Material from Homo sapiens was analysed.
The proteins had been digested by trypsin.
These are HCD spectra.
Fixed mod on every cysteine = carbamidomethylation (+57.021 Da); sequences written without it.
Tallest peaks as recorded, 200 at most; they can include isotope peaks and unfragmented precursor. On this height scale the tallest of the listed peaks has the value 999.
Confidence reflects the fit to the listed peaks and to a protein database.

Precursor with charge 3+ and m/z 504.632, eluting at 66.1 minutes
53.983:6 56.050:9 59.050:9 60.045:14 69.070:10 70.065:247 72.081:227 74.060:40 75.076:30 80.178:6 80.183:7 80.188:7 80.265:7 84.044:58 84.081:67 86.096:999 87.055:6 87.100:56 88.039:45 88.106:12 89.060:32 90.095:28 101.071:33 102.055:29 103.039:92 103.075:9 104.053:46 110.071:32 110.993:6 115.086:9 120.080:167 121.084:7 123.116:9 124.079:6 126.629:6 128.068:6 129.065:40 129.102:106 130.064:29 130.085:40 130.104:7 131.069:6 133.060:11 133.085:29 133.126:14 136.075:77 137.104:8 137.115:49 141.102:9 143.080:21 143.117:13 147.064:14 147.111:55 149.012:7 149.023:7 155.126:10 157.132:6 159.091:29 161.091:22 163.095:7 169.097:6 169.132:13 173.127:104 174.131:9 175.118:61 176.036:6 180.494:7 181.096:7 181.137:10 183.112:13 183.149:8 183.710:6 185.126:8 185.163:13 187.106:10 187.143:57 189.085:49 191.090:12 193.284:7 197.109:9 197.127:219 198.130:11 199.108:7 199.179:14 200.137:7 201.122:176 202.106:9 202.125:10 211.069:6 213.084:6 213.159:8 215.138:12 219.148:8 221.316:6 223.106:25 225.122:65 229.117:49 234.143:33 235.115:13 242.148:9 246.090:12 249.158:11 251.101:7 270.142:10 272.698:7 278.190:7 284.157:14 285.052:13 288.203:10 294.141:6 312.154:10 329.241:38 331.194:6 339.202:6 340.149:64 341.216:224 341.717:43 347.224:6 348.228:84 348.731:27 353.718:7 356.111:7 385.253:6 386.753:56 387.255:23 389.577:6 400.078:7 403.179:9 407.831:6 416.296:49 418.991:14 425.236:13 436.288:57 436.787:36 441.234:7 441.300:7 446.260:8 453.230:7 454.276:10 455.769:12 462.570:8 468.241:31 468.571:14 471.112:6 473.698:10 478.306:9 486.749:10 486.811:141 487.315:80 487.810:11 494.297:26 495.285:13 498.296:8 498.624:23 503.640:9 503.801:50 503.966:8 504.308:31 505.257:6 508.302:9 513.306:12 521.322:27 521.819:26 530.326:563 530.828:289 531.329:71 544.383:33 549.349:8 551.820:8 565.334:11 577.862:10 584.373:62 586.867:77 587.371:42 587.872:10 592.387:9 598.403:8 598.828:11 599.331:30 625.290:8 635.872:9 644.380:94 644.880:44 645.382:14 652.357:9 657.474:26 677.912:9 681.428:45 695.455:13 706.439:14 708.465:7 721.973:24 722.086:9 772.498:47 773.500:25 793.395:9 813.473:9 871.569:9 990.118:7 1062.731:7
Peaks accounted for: [(175.118, "y1 +R"), (288.203, "y2 +L"), (416.296, "y3 +K"), (272.698, "y4++ +K"), (657.474, "y5 +L"), (329.241, "y5++"), (772.498, "y6 +D"), (386.753, "y6++"), (871.569, "y7 +V"), (436.288, "y7++"), (486.811, "y8++ +T"), (530.326, "y9++ +S"), (586.867, "y10++ +L"), (644.380, "y11++ +D"), (225.122, "b2 +(pyro)-QI"), (340.149, "b3 +D"), (453.230, "b4 +L"), (200.137, "y3-NH3++"), (521.322, "y9-H2O++"), (577.862, "y10-H2O++"), (635.872, "y11-NH3++"), (84.044, "a1"), (197.127, "a2"), (312.154, "a3"), (425.236, "a4"), (498.624, "precursor-H2O+++"), (161.091, "internal-ST-CO"), (173.127, "internal-LS-CO"), (183.112, "internal-LS-H2O"), (189.085, "internal-ST"), (201.122, "internal-LS"), (229.117, "internal-ID"), (403.179, "internal-STVD"), (60.045, "Imm-S"), (72.081, "Imm-V"), (74.060, "Imm-T"), (84.081, "Imm-K-NH3"), (86.096, "Imm-L/I"), (88.039, "Imm-D"), (101.071, "Imm-Q"), (87.100, "Imm-L/I iso1"), (174.131, "internal-LS-CO iso1"), (198.130, "a2 iso1"), (202.125, "internal-LS iso1"), (387.255, "y6++ iso1"), (436.787, "y7++ iso1"), (487.315, "y8++ iso1"), (521.819, "y9-H2O++ iso1"), (530.828, "y9++ iso1"), (531.329, "y9++ iso2"), (587.371, "y10++ iso1"), (587.872, "y10++ iso2"), (644.880, "y11++ iso1"), (645.382, "y11++ iso2"), (773.500, "y6 iso1")]
ID: (pyro)-QIDLSTVDLKKLR (0.99)
Modified residues: cyclisation to pyroglutamate on the N-terminus
Monoisotopic mass: 1510.8719 Da
Matched intensity: 59%
Backbone bonds with an ion: 11 of 12
Protein match: Mesencephalic astrocyte-derived neurotrophic factor (MANF, P55145)
Protein positions: 124-136
Organism: Homo sapiens
Neutral mass: 1510.874 Da